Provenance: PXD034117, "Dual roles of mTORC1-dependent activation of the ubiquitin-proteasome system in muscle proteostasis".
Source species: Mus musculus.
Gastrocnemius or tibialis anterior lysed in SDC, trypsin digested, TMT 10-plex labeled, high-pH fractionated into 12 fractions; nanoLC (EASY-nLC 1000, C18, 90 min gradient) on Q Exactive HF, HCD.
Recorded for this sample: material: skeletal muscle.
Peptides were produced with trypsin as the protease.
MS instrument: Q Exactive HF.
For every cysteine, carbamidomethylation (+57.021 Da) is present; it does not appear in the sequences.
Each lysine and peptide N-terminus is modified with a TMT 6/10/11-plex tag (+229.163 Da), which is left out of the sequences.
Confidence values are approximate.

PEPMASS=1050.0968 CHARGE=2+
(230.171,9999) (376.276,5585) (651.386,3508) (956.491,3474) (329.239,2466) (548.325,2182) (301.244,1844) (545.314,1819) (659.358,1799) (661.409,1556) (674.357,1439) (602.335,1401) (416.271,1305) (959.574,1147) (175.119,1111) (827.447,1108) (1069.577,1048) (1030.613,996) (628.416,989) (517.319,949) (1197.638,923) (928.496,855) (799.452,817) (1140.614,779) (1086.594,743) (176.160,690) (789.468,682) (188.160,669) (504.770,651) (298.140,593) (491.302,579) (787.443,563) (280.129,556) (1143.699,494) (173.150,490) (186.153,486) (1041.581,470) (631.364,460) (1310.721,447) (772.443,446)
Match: VSEGGPAEIAGLQIGDK (firm, 99%)
Modifications: only the fixed ones; Molecular formula: C86[13C]8H157N21[15N]2O30; Monoisotopic mass: 2098.1676 Da; Explained intensity: 80%; Backbone bonds with an ion: 15 of 16; Protein: Tax1-binding protein 3 (Tax1bp3, Q9DBG9); Taxon: Mus musculus; Precursor neutral mass: 2098.179 Da; Order not fixed by the main ion series: P6-A7
Interpreted peaks:
230.171  intact tag
280.129  internal-PAE-H2O
298.140  internal-PAE
301.244  a1
329.239  b1
376.276  y1
416.271  b2
491.302  y2
517.319  a3
545.314  b3
548.325  y3
602.335  b4
631.364  a5
659.358  b5
661.409  y4
772.443  y5-NH3
789.468  y5
799.452  a7
827.447  b7
928.496  a8
956.491  b8
959.574  y7
1030.613  y8
1041.581  prec-NH3 2+
1069.577  b9
1140.614  b10
1143.699  y9
1197.638  b11
1310.721  b12